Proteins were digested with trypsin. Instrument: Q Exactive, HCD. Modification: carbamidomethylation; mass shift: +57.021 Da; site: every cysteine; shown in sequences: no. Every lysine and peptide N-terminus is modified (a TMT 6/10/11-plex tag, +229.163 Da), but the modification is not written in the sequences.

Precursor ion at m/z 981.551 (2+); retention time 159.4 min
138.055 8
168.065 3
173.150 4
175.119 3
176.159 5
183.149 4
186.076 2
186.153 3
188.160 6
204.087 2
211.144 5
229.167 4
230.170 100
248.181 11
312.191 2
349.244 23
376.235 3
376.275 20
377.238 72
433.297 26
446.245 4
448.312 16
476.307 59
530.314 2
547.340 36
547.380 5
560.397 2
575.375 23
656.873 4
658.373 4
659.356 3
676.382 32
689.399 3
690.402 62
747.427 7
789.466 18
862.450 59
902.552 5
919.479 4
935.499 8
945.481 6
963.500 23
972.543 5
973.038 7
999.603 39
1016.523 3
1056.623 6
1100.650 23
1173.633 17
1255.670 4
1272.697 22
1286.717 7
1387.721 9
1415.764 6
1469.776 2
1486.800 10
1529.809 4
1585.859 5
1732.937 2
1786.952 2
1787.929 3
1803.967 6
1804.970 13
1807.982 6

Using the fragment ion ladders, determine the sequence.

The neutral mass calculated from the precursor m/z 981.551 and charge 2+ is 1961.087 Da.

y series from the C-terminal end, starting value H2O + H+ (19.018):
y1 376.275: +357.257 = K(+229.16)
y2 433.297: +57.022 = G
y3 547.340: +114.043 = N
y4 676.382: +129.042 = E
y5 789.466: +113.084 = L/I
y6 902.552: +113.086 = L/I
y7 999.603: +97.051 = P
y8 1100.650: +101.047 = T
y10 1272.697: +172.047 = maybe D + G; order not shown
y11 1387.721: +115.024 = D
y12 1486.800: +99.079 = V
y13 1585.859: +99.059 = V
From the last y ion to the whole peptide (MH+): 376.24 = F with the terminal +229.16

From a start of one proton (1.007), the b ions read from the N-terminal end:
b1 377.238: +376.231 = F with the terminal +229.16
b2 476.307: +99.069 = V
b3 575.375: +99.068 = V
b4 690.402: +115.027 = D
b5 747.427: +57.025 = G
b6 862.450: +115.023 = D
b7 963.500: +101.050 = T
b9 1173.633: +210.133 = maybe L/I + P; order not shown
b10 1286.717: +113.084 = L/I
b11 1415.764: +129.047 = E
b12 1529.809: +114.045 = N
Subtract the last b ion from the whole peptide (MH+, less water): 414.28 = maybe G + K(+229.16); order not shown

The match is FVVDGDTPLIENGK (calculated mass 1961.088 Da). The masses do not tell L from I, so that choice is not read from the ladders.

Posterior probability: 0.99
Interpreted peaks: 183.149: internal PL-CO; 211.144: internal PL; 230.170: intact tag; 312.191: internal TPL; 349.244: a1; 376.275: y1; 377.238: b1; 433.297: y2; 448.312: a2; 476.307: b2; 530.314: y3-NH3; 547.340: y3; 547.380: a3; 575.375: b3; 658.373: y4-H2O; 659.356: y4-NH3; 676.382: y4; 690.402: b4; 747.427: b5; 789.466: y5; 862.450: b6; 902.552: y6; 935.499: a7; 945.481: b7-H2O; 963.500: b7; 972.543: precursor-H2O++; 973.038: precursor-NH3++; 999.603: y7; 1100.650: y8; 1173.633: b9; 1255.670: y10-NH3; 1272.697: y10; 1286.717: b10; 1387.721: y11; 1415.764: b11; 1469.776: y12-NH3; 1486.800: y12; 1529.809: b12; 1585.859: y13